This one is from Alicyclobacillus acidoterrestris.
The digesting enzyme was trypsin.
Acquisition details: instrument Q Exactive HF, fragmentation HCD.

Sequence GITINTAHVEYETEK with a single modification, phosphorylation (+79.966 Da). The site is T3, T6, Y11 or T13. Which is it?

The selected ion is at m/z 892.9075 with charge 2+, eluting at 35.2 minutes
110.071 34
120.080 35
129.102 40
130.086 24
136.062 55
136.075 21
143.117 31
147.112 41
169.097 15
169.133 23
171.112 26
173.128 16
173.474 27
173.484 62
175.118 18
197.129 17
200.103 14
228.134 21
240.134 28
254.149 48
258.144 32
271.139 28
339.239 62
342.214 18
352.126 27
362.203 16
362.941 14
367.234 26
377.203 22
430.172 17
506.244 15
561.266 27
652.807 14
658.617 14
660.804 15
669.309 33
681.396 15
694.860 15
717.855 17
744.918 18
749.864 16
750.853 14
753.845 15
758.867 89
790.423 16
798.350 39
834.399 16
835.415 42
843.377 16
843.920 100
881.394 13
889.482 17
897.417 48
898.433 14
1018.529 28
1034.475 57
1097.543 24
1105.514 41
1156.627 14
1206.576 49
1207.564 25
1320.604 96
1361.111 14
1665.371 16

The modification is on T3: GIT[+79.9663]INTAHVEYETEK. b3 at 352.126, y11^2 at 660.804 and y11 at 1320.604: consistent with T3, not with T6. ion(s): y7 at 897.417, y8 at 1034.475 and y11 at 1320.604 | fits: T3 | does not fit: Y11. Judged by y7 at 897.417, y8 at 1034.475 and y11 at 1320.604, the fit is to T3 and not to T13.

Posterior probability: 99%
Ions assigned: 147.11 = y1, 377.20 = y3, 506.24 = y4, 669.31 = y5, 798.35 = y6, 897.42 = y7, 1034.48 = y8, 1105.51 = y9, 1320.60 = y11, 660.80 = y11^2, 171.11 = b2, 352.13 = b3, 129.10 = y1-H2O, 130.09 = y1-NH3, 258.14 = y2-H2O, 758.87 = y13-H3PO4^2, 254.15 = b3-H3PO4, 367.23 = b4-H3PO4, 790.42 = b8-H3PO4, 889.48 = b9-H3PO4, 1018.53 = b10-H3PO4, 143.12 = a2, 843.92 = parent-H3PO4^2, 228.13 = int. IN, 110.07 = Imm-H, 136.08 = Imm-Y